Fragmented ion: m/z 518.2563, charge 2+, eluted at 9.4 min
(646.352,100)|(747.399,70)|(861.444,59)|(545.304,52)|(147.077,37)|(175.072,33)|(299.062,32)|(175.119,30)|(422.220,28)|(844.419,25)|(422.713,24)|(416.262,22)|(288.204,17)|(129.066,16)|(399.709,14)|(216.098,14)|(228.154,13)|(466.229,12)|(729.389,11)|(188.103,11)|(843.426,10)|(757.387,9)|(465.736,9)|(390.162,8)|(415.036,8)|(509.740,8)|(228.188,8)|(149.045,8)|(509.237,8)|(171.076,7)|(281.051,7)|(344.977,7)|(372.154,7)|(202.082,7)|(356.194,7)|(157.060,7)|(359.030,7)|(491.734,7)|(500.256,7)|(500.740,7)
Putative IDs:
* SSNTTEQIR (0.99)
PTMs: none
Formula: C40H70N14O18
Precursor mass error: -1.2 ppm
Cleavages seen: 7 of 8
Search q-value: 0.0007
Protein match: Superoxide dismutase [Cu-Zn] (SOD3, A0A9L0SUY6)
Position in protein: 80-88
Organism: Equus caballus
Specificity: one end was not made by the enzyme
Peak assignments:
147.077  a2
157.060  b2-H2O
175.072  b2
175.119  y1
188.103  internal NT-CO
202.082  internal SN
216.098  internal NT
288.204  y2
372.154  b4-H2O
390.162  b4
416.262  y3
422.220  y7-H2O++
422.713  y7-NH3++
465.736  y8-H2O++
466.229  y8-NH3++
509.740  p-NH3++
545.304  y4
646.352  y5
729.389  y6-H2O
747.399  y6
843.426  y7-H2O
844.419  y7-NH3
861.444  y7

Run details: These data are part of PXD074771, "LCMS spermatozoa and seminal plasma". The biological source of the sample is Equus caballus. Experimental condition: material: seminal plasma. The peptides result from digestion with trypsin. The peptide ions were fragmented by HCD; the mass spectrometer was Q Exactive HF.